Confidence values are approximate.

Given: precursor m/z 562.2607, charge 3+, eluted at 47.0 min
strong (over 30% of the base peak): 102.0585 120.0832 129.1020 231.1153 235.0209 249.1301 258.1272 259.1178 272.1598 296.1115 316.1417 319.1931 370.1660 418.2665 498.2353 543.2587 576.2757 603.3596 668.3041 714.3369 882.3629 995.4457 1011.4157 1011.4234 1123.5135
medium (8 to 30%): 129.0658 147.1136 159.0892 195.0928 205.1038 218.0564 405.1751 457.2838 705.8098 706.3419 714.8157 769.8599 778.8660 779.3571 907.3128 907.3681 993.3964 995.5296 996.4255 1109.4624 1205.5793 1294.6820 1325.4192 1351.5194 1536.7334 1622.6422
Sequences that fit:
- GAEFGVIC[Glutathione]NAVTAK (prob. 0.85)
Chemical formula: C70H113N19O25S2
Matched intensity: 34%
Precursor neutral mass: 1683.760 Da
Labelled peaks:
ion	m/z
Imm-F	120.0832
b2	129.0658
y1-H2O	129.1020
y1	147.1136
int. AVT	272.1598
y3	319.1931
b4	405.1751
y4	418.2665
b6-H2O	543.2587
y11++	714.3369
y12-H2O++	769.8599
y12++	778.8660
y7-H2O	993.3964
y7	1011.4234
y9-H2O	1205.5793

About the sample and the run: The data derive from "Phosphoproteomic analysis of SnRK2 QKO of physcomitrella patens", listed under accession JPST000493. Sample conditions: organism: Physcomitrella patens. The digesting enzyme was trypsin. Acquisition instrument: TripleTOF 5600.